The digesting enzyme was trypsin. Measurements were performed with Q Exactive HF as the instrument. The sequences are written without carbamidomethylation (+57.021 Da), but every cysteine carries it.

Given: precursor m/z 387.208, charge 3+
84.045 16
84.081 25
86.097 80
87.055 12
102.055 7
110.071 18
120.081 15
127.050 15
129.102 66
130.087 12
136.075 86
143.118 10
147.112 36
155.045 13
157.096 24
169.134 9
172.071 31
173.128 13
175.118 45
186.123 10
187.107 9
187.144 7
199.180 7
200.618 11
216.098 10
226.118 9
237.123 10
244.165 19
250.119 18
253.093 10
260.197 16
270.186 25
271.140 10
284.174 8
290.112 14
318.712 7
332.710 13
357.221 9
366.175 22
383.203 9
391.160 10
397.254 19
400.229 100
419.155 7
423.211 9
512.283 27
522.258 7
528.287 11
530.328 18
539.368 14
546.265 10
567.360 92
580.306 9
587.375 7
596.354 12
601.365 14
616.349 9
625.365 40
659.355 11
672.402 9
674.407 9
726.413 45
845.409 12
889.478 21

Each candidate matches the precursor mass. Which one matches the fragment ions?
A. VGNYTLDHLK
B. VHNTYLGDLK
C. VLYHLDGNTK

A - VGNYTLDHLK. b and y ions matched to peaks: 9 for A, 2 for B and 1 for C.

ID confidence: 99%
Peak annotations: y1 at 147.112 | y2 at 260.197 | y3 at 397.254 | y4 at 512.283 | y5 at 625.365 | y6 at 726.413 | y7 at 889.478 | b2 at 157.096 | b3 at 271.140 | y1-NH3 at 130.087 | y9-NH3^2 at 522.258 | a2 at 129.102 | prec^2 at 580.306 | internal LDH at 366.175 | imm K-NH3 at 84.081 | imm L/I at 86.097 | imm N at 87.055 | imm H at 110.071 | imm Y at 136.075